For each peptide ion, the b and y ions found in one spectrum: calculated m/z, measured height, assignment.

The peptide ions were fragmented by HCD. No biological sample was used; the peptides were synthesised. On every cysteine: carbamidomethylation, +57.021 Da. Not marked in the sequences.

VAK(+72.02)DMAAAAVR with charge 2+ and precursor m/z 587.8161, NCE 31
[
171.11 / 205 b2
175.12 / 379 y1
274.19 / 129 y2
345.22 / 87 y3
371.23 / 238 b3
380.19 / 16 b7++
416.26 / 184 y4
451.23 / 14 b9++
486.26 / 90 b4
487.30 / 380 y5
502.76 / 179 y9++
538.28 / 80 y10++
558.34 / 376 y6
688.33 / 6 b6
689.38 / 538 y7
759.37 / 6 b7
804.40 / 999 y8
830.41 / 7 b8
1004.52 / 319 y9
1075.56 / 118 y10
]

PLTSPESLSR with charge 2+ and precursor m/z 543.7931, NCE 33
[
175.12 / 128 y1
211.14 / 272 b2
262.15 / 19 y2
312.19 / 92 b3
344.68 / 61 y6++
375.24 / 9 y3
388.20 / 20 y7++
399.22 / 42 b4
462.27 / 72 y4
591.31 / 26 y5
688.36 / 422 y6
712.35 / 12 b7
775.39 / 324 y7
825.44 / 11 b8
876.44 / 999 y8
912.47 / 16 b9
989.53 / 247 y9
]

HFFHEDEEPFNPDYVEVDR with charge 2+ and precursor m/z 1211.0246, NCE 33
[
175.12 / 624 y1
285.13 / 999 b2
432.20 / 267 b3
780.39 / 804 y6
813.33 / 200 b6
992.47 / 479 y8
995.43 / 216 y16++
1071.42 / 351 b8
1106.51 / 189 y9
1350.63 / 826 y11
1479.68 / 389 y12
1608.72 / 284 y13
1723.74 / 269 y14
1852.79 / 197 y15
]

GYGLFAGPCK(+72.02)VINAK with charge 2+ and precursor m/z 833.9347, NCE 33
[
147.11 / 161 y1
218.15 / 122 y2
221.09 / 276 b2
278.11 / 999 b3
332.19 / 353 y3
391.20 / 136 b4
445.28 / 321 y4
529.79 / 278 y9++
538.27 / 47 b5
544.35 / 207 y5
744.46 / 155 y6
763.38 / 36 b8
1058.57 / 469 y9
]

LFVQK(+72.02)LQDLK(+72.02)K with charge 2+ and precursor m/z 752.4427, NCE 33
[
147.11 / 225 y1
261.16 / 999 b2
347.23 / 446 y2
360.23 / 122 b3
460.31 / 221 y3
488.29 / 49 b4
508.80 / 26 y7++
572.83 / 66 y8++
575.34 / 310 y4
622.37 / 18 y9++
688.40 / 128 b5
703.40 / 346 y5
801.49 / 29 b6
816.48 / 689 y6
929.55 / 19 b7
1016.60 / 771 y7
1044.57 / 21 b8
1144.66 / 396 y8
1243.73 / 483 y9
1390.79 / 53 y10
]

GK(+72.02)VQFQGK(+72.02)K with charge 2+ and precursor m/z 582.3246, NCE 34
[
147.11 / 122 y1
258.14 / 999 b2
340.19 / 15 y5++
347.23 / 100 y2
357.21 / 197 b3
404.22 / 9 y6++
404.25 / 359 y3
485.27 / 23 b4
532.31 / 164 y4
553.81 / 9 y8++
632.34 / 23 b5
679.38 / 457 y5
760.40 / 29 b6
807.44 / 399 y6
817.42 / 7 b7
906.50 / 718 y7
]

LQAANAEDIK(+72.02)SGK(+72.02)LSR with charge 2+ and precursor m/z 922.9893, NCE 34
[
175.12 / 391 y1
242.15 / 990 b2
262.15 / 160 y2
313.19 / 697 b3
375.24 / 177 y3
384.22 / 92 b4
498.27 / 38 b5
569.30 / 68 b6
575.35 / 78 y4
632.37 / 305 y5
719.40 / 833 y6
813.37 / 45 b8
919.52 / 973 y7
1032.60 / 726 y8
1147.63 / 819 y9
1276.67 / 999 y10
1347.71 / 709 y11
1461.75 / 717 y12
1532.79 / 506 y13
1603.83 / 751 y14
]

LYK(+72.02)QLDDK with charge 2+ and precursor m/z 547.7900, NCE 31
[
147.11 / 195 y1
262.14 / 425 y2
277.15 / 126 b2
377.17 / 185 y3
409.72 / 80 y6++
417.22 / 11 b6++
477.27 / 208 b3
490.25 / 237 y4
491.25 / 336 y7++
605.33 / 114 b4
618.31 / 347 y5
818.43 / 999 y6
833.44 / 36 b6
948.47 / 4 b7
981.49 / 454 y7
]

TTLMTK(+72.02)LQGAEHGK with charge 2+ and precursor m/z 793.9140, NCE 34
[
147.11 / 995 y1
203.10 / 371 b2
204.13 / 403 y2
341.19 / 539 y3
598.29 / 639 y6
726.35 / 288 y7
839.44 / 752 y8
1039.55 / 707 y9
1140.60 / 999 y10
1271.64 / 678 y11
]

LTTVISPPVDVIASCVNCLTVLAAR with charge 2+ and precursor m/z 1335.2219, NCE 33
[
175.12 / 94 y1
215.14 / 54 b2
246.16 / 76 y2
316.19 / 99 b3
317.19 / 125 y3
415.26 / 208 b4
430.28 / 157 y4
529.35 / 83 y5
615.37 / 38 b6
630.39 / 60 y6
743.48 / 61 y7
1017.55 / 177 y9
1028.04 / 999 y19++
1116.62 / 111 y10
1276.65 / 198 y11
1363.68 / 459 y12
1434.72 / 664 y13
1547.80 / 372 y14
1646.87 / 262 y15
1761.90 / 183 y16
1860.97 / 49 y17
1958.02 / 140 y18
]